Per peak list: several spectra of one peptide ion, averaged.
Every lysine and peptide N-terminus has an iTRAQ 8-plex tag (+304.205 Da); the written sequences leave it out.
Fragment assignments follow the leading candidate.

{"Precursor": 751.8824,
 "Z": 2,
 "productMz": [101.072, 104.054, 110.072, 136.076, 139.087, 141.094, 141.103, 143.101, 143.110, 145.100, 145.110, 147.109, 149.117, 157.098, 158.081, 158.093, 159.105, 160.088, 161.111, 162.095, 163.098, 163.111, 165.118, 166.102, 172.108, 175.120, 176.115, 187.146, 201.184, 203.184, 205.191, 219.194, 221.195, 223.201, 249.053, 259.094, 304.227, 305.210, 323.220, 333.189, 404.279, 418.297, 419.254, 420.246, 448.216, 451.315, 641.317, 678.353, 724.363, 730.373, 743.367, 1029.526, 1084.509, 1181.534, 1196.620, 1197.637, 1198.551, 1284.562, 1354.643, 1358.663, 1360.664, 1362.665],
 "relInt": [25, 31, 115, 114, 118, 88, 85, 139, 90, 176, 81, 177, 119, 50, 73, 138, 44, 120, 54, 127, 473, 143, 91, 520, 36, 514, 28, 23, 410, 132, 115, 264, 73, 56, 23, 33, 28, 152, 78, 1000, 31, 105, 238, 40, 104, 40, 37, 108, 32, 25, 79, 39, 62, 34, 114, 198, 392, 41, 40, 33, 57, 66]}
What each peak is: 175.120 (y1+) | 333.189 (y3+) | 448.216 (y4+) | 724.363 (y6+) | 1084.509 (y9+) | 419.254 (b1+) | 678.353 (b3+) | 158.093 (y1-NH3+) | 743.367 (precursor-NH3++) | 101.072 (Imm-Q) | 104.054 (Imm-M) | 136.076 (Imm-Y) | 305.210 (whole tag)
Interpretation: NMQTLYN[+0.9840]TGR (0.99)
Elemental formula: C56[13C]7H103N18[15N]O21S; Theoretical neutral mass: 1501.7502 Da; Share of listed intensity explained: 32%; Backbone bonds with an ion: 6 of 9; Taxon: Escherichia coli

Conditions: Source organism: Escherichia coli. For these spectra the fragmentation method was HCD.